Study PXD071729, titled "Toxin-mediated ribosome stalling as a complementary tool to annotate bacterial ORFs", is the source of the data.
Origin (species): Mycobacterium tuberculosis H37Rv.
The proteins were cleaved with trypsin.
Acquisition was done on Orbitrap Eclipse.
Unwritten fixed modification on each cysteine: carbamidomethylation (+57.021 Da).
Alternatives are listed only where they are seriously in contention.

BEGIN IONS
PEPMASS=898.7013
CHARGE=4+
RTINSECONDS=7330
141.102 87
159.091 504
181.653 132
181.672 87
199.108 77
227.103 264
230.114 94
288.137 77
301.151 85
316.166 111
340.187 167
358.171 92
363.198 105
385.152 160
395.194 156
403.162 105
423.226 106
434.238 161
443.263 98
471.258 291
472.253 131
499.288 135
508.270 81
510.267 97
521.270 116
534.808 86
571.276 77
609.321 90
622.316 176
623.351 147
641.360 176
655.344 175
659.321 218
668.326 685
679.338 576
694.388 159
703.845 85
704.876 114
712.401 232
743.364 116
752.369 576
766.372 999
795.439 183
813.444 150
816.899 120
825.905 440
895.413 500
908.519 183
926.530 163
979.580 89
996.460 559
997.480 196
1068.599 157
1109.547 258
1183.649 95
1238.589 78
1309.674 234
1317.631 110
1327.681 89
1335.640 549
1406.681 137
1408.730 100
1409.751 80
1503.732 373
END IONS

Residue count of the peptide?
Length: 37 residues.

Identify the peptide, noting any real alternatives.
- TGAAGIGLATLAADGSVLDTWFPAPELTESGTSATSR (very high, 99%)

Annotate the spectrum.
159.09 immonium W | 199.11 internal-PE-CO | 227.10 internal-PE | 230.11 b3 | 288.14 internal-TW | 301.15 b4 | 316.17 internal-FPA | 340.19 internal-PEL | 358.17 b5 | 363.20 y3 | 385.15 internal-DTW-H2O | 395.19 internal-PAPE | 403.16 internal-DTW | 434.24 y4 | 443.26 a6 | 471.26 b6 | 510.27 b7-H2O | 521.27 y5 | 609.32 internal-PAPELT | 622.32 y6 | 623.35 b8-H2O | 641.36 b8 | 659.32 y13-H2O 2+ | 668.33 y13 2+ | 679.34 y7 | 694.39 b9-H2O | 703.85 y14 2+ | 712.40 b9 | 743.36 y15-H2O 2+ | 752.37 y15 2+ | 766.37 y8 | 795.44 b10-H2O | 813.44 b10 | 816.90 y16-H2O 2+ | 825.91 y16 2+ | 895.41 y9 | 908.52 b11-H2O | 926.53 b11 | 996.46 y10 | 1068.60 b13 | 1109.55 y11 | 1238.59 y12 | 1309.67 b16-H2O | 1317.63 y13-H2O | 1327.68 b16 | 1335.64 y13 | 1406.68 y14 | 1408.73 b17-H2O | 1503.73 y15